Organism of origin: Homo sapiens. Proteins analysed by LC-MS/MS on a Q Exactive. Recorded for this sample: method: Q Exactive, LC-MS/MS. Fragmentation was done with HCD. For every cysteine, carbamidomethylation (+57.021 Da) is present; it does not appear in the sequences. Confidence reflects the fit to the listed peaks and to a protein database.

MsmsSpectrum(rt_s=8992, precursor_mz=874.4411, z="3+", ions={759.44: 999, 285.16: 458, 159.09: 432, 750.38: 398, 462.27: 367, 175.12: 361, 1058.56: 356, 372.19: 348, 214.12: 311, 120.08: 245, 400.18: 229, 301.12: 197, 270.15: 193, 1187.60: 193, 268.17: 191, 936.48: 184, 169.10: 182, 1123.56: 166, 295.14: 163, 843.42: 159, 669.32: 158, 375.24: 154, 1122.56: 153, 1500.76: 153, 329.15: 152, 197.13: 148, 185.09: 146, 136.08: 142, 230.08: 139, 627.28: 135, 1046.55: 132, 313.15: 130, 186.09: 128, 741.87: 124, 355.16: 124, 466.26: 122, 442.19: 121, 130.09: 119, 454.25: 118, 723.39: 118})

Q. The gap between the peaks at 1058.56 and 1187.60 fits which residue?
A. A gap of 129.04 fits glutamate (E), residue mass 129.04.

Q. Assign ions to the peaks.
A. {"175.12": "y1", "375.24": "y3", "462.27": "y4", "759.44": "y7", "1058.56": "y10", "1187.60": "y11", "750.38": "y14 2+", "843.42": "y15 2+", "186.09": "b2", "301.12": "b3", "400.18": "b4", "669.32": "b7", "936.48": "b10", "1122.56": "b11", "741.87": "y14-NH3 2+", "372.19": "a4", "169.10": "internal-PA", "185.09": "internal-PS", "197.13": "internal-VP", "230.08": "internal-NN[Deamidated]", "268.17": "internal-VPA", "270.15": "internal-PAT", "295.14": "internal-PSQ-H2O", "313.15": "internal-PSQ", "329.15": "internal-NN[Deamidated]V", "454.25": "internal-PVAW", "627.28": "internal-PSQEGQ", "159.09": "Imm-W", "1123.56": "b11 isotope"}

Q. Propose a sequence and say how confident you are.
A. ANN[Deamidated]VPATPVAWPSQEGQNPSLSSIR, probability 85% / AN[Deamidated]NVPATPVAWPSQEGQNPSLSSIR, probability 10%
The peaks do not settle the modification site.

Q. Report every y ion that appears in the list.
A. y1, y3, y4, y7, y10, y11, y14 and y15.

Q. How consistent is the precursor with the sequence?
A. A theoretical m/z of 874.4367 puts the error at +5.1 ppm.